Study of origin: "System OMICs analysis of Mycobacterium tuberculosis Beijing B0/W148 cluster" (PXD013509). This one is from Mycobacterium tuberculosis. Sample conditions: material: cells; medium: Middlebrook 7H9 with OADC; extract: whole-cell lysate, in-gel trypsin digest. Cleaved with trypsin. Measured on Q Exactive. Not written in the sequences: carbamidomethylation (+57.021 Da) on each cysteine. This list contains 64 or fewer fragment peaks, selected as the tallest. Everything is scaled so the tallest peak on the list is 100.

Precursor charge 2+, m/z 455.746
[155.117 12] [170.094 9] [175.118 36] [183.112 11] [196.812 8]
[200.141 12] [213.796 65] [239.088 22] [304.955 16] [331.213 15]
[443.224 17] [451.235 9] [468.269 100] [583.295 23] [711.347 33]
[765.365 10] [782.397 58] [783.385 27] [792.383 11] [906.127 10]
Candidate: KAQDHGVR (confidence 0.99)
Mods: none
Theoretical neutral mass: 909.4781 Da
Matched intensity: 64%
Source protein: Small ribosomal subunit protein uS11 (rpsK, P9WH65)
Species: Mycobacterium tuberculosis
Measured neutral mass: 909.477 Da
Stretches of unproven order: G6-V7
Peak annotations: y1 = 175.118, b2-NH3 = 183.112, b2 = 200.141, y3 = 331.213, b4 = 443.224, y4-NH3 = 451.235, y4 = 468.269, y5 = 583.295, y6 = 711.347, y7-NH3 = 765.365, y7 = 782.397